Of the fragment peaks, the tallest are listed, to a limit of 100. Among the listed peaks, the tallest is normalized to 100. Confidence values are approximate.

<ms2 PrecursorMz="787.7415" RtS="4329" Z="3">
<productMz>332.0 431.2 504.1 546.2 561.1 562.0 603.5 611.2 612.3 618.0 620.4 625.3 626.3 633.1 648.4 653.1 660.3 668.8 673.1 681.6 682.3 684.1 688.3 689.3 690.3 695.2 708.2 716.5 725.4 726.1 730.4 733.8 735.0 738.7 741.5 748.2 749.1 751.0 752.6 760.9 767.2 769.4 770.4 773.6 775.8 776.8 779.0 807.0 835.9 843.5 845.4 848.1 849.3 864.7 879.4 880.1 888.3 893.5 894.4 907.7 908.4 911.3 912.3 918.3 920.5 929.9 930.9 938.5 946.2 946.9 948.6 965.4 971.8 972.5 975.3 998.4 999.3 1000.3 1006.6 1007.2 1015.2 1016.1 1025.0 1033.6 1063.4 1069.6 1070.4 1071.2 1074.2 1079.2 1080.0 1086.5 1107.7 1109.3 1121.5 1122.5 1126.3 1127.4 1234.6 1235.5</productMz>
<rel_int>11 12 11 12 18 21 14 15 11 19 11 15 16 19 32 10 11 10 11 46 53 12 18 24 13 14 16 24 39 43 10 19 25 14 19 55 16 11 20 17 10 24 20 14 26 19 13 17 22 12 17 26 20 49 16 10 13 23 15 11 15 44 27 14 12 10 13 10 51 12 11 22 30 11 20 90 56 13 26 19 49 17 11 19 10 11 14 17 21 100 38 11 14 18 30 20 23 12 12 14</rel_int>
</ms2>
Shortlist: {"IYPHGLVLLDLQSYDSDVQGK with an M+1 precursor": "90%", "M[+15.9949]KGVNSYPSLFIFRSGM[+15.9949]APVK": "5%"}
The evidence is split between these peptides.
Modified residues: none; Formula: C107H166N26O34; Theoretical neutral mass: 2359.2060 Da; Explained intensity: 42%; Backbone bonds with an ion: 13 of 20; Neutral mass: 2360.203 Da (M+1 peak); Order taken from the database: I1-L8
Peak assignments, assuming the first: 332.0 [y3], 431.2 [y4], 546.2 [y5], 561.1 [b10(2+)], 618.0 [b11(2+)], 620.4 [y11(2+)], 633.1 [y6], 682.3 [b12(2+)], 725.4 [b13(2+)], 748.2 [y7], 749.1 [y7 M+1], 807.0 [b14(2+)], 864.7 [b15(2+)], 893.5 [b8], 894.4 [b8 M+1], 911.3 [y8], 912.3 [y8 M+1], 965.4 [b17(2+)], 998.4 [y9], 999.3 [y9 M+1], 1006.6 [b9], 1015.2 [b18(2+)], 1079.2 [b19(2+)], 1107.7 [b20(2+)], 1121.5 [b10], 1122.5 [b10 M+1], 1126.3 [y10], 1127.4 [y10 M+1], 1234.6 [b11]

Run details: Digestion enzyme: trypsin. Fragmentation method: CID. Low-resolution MS/MS; allow 0.5 m/z on fragment masses.